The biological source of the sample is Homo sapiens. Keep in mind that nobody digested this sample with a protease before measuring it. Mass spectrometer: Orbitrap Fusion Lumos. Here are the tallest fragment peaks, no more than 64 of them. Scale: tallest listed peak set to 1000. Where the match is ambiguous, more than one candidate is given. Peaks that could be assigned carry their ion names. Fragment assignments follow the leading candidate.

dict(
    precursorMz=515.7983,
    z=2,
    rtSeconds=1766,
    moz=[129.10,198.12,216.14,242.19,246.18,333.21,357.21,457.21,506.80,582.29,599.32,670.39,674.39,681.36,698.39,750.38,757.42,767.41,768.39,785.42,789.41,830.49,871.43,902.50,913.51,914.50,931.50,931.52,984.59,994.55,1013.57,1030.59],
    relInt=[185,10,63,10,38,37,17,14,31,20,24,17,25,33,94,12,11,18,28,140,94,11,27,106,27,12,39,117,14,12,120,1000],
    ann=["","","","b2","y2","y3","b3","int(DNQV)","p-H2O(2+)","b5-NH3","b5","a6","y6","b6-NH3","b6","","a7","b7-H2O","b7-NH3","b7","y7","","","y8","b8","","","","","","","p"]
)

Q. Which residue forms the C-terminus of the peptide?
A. V = valine.

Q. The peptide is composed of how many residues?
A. Peptide length = 9 residues.

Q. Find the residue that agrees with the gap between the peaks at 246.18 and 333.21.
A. The two peaks differ by 87.03; this matches serine (S), residue mass 87.03.

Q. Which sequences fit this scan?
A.
1. KLDNQVSKV 99%

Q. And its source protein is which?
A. Afadin- and alpha-actinin-binding protein (SSX2IP, Q9Y2D8), residues 355 to 363.

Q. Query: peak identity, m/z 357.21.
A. At m/z 357.21: b3, corresponding to the first 3 residues (KLD), charge 1+.